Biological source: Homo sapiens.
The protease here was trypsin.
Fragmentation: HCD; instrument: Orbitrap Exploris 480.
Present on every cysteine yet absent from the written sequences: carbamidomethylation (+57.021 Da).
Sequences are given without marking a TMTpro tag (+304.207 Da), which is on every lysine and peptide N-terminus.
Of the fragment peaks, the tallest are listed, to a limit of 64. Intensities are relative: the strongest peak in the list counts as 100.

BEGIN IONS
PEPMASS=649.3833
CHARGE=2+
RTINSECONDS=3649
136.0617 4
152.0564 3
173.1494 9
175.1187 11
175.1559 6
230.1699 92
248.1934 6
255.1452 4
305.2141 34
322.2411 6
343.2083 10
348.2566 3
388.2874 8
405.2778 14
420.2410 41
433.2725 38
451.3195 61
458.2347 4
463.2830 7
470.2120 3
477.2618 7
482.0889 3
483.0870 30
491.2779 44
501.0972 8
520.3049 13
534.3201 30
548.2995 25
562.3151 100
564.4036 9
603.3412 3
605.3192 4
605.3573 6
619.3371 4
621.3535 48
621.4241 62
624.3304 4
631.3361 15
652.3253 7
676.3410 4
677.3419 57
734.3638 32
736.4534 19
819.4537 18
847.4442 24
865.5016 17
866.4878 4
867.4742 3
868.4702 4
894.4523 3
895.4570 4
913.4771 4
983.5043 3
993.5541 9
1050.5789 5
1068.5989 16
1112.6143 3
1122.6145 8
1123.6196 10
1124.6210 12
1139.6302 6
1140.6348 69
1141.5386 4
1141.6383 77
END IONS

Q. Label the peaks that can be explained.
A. {"451.3195": "y1+", "621.4241": "y3+", "736.4534": "y4+", "420.2410": "b1+", "491.2779": "b2+", "562.3151": "b3+", "677.3419": "b4+", "847.4442": "b6+", "463.2830": "a2+", "534.3201": "a3+", "819.4537": "a6+", "305.2141": "cleaved tag"}

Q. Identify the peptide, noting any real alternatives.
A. DAADAVK (confidence 0.85)

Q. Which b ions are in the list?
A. b1, b2, b3, b4 and b6.